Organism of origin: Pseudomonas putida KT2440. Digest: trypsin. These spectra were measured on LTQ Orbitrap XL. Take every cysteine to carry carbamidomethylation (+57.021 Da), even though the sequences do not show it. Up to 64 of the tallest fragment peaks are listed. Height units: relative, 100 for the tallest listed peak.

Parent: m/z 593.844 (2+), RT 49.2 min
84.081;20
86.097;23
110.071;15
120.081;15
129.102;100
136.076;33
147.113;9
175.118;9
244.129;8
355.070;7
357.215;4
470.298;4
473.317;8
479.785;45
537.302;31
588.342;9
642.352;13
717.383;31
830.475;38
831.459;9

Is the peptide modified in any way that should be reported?
No, none to report.

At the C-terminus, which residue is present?
Lysine (K)

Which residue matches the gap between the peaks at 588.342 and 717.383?
A residue mass of 129.043, that of glutamate (E), matches the observed gap of 129.041.

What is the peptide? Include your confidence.
IDKLEDGRLK
ID confidence: 0.99

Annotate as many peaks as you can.
147.113 [y1], 473.317 [y4], 588.342 [y5], 717.383 [y6], 830.475 [y7], 479.785 [y8++], 537.302 [y9++], 357.215 [b3], 470.298 [b4], 129.102 [y1-H2O], 244.129 [int(DK)], 84.081 [K-NH3 immonium], 86.097 [L/I immonium]

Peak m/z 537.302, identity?
m/z 537.302 = y9++; the last 9 residues (DKLEDGRLK), charge 2+.

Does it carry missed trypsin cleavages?
The missed-cleavage count is 2, with no cut after K3 and R8.

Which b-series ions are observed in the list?
b3 and b4.